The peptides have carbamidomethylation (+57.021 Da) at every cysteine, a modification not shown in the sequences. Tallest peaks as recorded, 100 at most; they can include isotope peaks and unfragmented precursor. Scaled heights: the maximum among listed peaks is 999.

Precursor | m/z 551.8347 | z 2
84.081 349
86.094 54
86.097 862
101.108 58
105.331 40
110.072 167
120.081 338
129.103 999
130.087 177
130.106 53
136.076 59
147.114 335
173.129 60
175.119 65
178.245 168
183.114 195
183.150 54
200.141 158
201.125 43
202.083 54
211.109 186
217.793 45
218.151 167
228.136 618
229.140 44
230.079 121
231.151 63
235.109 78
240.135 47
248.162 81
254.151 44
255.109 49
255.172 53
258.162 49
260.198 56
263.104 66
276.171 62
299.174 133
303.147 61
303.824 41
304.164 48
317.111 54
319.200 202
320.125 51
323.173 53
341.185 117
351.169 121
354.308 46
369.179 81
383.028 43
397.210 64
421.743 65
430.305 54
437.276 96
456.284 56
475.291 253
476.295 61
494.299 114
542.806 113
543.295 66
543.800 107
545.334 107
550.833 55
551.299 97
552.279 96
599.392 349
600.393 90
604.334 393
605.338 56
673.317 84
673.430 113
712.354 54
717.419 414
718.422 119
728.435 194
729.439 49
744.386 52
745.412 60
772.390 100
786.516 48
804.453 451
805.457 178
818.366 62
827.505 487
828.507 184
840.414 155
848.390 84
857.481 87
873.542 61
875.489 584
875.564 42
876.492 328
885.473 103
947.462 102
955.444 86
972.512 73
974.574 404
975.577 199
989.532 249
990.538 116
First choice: KFVEPLITR
Estimated probability: 0.99
Runners-up: n/a
Mods: none; Precursor mass error: +0.2 ppm; Bonds covered: 6 of 8; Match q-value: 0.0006; Source protein: Large ribosomal subunit protein bL17 (rplQ, A0A2D3L617); Order not fixed by the main ion series: P5-I7
Fragment assignments:
86.097 → imm. L/I
827.505 → b7
974.574 → y8
599.392 → y5
84.081 → imm. K-NH3
120.081 → imm. F
975.577 → y8 isotope
728.435 → y6
828.507 → b7 isotope
600.393 → y5 isotope
175.119 → y1
276.171 → b2
101.108 → a1
729.439 → y6 isotope
258.162 → b2-H2O
Further peaks fit a co-eluting peptide: DNSLKDVLAK (2+, m/z 551.81): y1 147.114, y2 218.151, b2 230.079, b3 317.111, y4 430.305, y5 545.334, b6 673.317, y6 673.430, b7 772.390, y7 786.516, y8 873.542, b8 885.473

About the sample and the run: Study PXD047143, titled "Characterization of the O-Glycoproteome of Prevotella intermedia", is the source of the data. This one is from Prevotella intermedia ATCC 25611 = DSM 20706. Cleavage enzyme: trypsin. Instrument used: Orbitrap Fusion Lumos.